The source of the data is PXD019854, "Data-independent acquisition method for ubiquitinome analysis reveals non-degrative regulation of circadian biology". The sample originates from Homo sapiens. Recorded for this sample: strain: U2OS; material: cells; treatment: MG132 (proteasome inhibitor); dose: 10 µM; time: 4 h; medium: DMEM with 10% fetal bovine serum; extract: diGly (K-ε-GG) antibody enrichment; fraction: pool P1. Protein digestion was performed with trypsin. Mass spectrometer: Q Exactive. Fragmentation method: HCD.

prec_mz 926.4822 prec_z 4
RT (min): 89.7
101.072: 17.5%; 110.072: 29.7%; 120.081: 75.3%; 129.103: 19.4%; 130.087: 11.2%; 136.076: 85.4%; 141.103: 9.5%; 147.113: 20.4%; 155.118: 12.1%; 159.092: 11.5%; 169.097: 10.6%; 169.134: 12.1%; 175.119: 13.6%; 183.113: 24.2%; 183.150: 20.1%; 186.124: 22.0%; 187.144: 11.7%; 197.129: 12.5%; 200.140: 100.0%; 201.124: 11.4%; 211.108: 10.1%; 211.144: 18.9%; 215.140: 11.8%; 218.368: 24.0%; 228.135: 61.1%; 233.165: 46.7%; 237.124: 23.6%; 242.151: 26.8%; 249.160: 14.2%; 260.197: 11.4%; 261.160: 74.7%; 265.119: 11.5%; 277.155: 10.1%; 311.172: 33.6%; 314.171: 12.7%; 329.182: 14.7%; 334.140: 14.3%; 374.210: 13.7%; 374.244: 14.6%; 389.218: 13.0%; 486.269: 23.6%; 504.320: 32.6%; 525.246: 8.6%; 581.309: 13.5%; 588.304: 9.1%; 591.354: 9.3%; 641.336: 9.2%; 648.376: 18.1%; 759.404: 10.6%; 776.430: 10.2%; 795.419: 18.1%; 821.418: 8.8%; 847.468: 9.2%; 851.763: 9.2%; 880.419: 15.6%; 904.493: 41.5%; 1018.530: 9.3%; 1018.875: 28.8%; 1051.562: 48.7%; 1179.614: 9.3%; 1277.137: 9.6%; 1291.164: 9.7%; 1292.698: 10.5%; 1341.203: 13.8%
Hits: no confident match
Precursor neutral mass: 3701.900 Da